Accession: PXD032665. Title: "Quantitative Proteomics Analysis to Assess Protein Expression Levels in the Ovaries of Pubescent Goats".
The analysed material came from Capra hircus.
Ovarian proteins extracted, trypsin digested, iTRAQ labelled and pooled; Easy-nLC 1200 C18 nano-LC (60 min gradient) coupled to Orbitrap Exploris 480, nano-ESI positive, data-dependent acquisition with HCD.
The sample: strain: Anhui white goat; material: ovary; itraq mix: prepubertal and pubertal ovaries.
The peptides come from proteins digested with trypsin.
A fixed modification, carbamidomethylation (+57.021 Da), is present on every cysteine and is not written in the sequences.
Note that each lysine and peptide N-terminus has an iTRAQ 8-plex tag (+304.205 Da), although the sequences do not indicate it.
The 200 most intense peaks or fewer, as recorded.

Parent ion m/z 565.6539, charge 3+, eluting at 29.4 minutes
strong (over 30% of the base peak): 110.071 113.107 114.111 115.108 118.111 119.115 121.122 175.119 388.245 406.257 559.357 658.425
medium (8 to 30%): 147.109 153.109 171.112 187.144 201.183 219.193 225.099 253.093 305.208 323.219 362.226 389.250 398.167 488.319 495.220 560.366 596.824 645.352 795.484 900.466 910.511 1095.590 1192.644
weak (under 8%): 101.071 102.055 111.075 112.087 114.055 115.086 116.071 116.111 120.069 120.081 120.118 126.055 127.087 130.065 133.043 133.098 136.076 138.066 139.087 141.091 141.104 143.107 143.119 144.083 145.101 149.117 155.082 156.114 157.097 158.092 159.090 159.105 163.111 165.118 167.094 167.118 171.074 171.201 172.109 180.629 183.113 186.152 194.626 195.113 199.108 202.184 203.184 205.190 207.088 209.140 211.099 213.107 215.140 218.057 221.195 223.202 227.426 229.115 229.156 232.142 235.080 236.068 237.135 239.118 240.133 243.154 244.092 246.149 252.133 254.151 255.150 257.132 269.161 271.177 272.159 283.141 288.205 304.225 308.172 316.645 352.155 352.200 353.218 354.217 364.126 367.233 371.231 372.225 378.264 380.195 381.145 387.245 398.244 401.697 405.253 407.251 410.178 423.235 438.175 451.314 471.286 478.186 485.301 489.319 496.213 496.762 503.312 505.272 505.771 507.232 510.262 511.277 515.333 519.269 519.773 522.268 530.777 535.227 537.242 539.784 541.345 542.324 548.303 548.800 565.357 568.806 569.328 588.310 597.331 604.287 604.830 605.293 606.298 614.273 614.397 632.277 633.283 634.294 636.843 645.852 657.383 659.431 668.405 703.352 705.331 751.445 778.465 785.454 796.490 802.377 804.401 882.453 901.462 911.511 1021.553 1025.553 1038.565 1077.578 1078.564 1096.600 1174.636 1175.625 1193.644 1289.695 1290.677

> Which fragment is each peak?
101.07 immonium Q
110.07 immonium H
111.08 immonium H M+1
112.09 immonium R-NH3
113.11 reporter
114.11 reporter
115.11 reporter
116.11 reporter
118.11 reporter
119.12 reporter
120.12 reporter
121.12 reporter
127.09 internal-PG-CO
143.12 internal-VA-CO
155.08 internal-PG
158.09 y1-NH3
167.12 internal-PP-CO
171.11 internal-VA
175.12 y1
187.14 internal-TI-CO
195.11 internal-PP
209.14 internal-HV-CO
215.14 internal-TI
225.10 internal-DH-CO
237.14 internal-HV
244.09 internal-QD
252.13 internal-PPG
253.09 internal-DH
254.15 internal-AVT-H2O
271.18 y2-NH3
272.16 internal-AVT
283.14 internal-PGQ
288.21 y2
308.17 internal-HVA
371.23 internal-VAVT
372.23 y3-NH3
378.26 a1
380.20 internal-PPGQ
398.17 internal-PGQD
398.24 y7++
406.26 b1
438.18 internal-GQDH
485.30 b2-H2O
488.32 y4
489.32 y4 M+1
495.22 internal-PPGQD
503.31 b2
510.26 b7-H2O++
511.28 y9-NH3++
519.27 b7++
519.77 b7++ M+1
535.23 internal-PGQDH
539.78 y10-NH3++
541.35 y5-H2O
542.32 y5-NH3
548.30 y10++
548.80 y10++ M+1
559.36 y5
560.37 y5 M+1
568.81 b8++
588.31 y11-NH3++
596.82 y11++
597.33 y11++ M+1
632.28 internal-PPGQDH
633.28 internal-PPGQDH M+1
634.29 internal-PGQDHV
636.84 y12-NH3++
645.35 y12++
645.85 y12++ M+1
657.38 b4
658.43 y6
659.43 y6 M+1
795.48 y7
796.49 y7 M+1
900.47 b6
901.46 b6 M+1
910.51 y8
911.51 y8 M+1
1038.57 y9
1077.58 y10-H2O
1078.56 y10-NH3
1095.59 y10
1096.60 y10 M+1
1174.64 y11-H2O
1175.63 y11-NH3
1192.64 y11
1193.64 y11 M+1
1289.70 y12

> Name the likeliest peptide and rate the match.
{"TPPGQDHVAVTIR": "99%"}